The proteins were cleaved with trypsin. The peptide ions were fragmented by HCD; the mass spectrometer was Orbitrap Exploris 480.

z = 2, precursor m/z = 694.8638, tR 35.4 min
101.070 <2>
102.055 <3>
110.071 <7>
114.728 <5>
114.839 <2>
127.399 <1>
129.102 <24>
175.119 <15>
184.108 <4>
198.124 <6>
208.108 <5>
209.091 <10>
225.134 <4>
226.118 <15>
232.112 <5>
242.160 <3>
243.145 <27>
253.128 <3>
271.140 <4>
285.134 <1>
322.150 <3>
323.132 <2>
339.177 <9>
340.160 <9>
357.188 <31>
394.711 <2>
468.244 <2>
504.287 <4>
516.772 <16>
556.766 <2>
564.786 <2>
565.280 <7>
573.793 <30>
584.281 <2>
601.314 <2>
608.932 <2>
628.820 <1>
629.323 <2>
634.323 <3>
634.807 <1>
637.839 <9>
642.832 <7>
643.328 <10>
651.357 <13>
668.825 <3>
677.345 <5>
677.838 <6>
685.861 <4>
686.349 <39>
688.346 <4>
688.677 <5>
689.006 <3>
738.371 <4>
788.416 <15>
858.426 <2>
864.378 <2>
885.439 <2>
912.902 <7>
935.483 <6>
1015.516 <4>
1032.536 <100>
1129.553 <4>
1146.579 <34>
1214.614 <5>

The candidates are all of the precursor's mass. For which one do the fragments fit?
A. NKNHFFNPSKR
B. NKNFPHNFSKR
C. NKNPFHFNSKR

It is C, NKNPFHFNSKR.

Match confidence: 99%
Marked peaks:
- imm H, 110.071
- y(1), 175.119
- b(2)-18, 225.134
- b(2)-17, 226.118
- b(2), 243.145
- int(FH), 285.134
- b(3)-18, 339.177
- b(3)-17, 340.160
- b(3), 357.188
- y(6)(2+), 394.711
- y(7)(2+), 468.244
- y(4), 504.287
- y(8)(2+), 516.772
- y(9)-18(2+), 564.786
- y(9)-17(2+), 565.280
- y(9)(2+), 573.793
- b(5)-17, 584.281
- b(5), 601.314
- y(10)-17(2+), 629.323
- y(10)(2+), 637.839
- y(5), 651.357
- parent-18(2+), 685.861
- parent-17(2+), 686.349
- b(6), 738.371
- y(6), 788.416
- b(7), 885.439
- y(7), 935.483
- y(8)-17, 1015.516
- y(8), 1032.536
- y(9)-17, 1129.553
- y(9), 1146.579
- b(10), 1214.614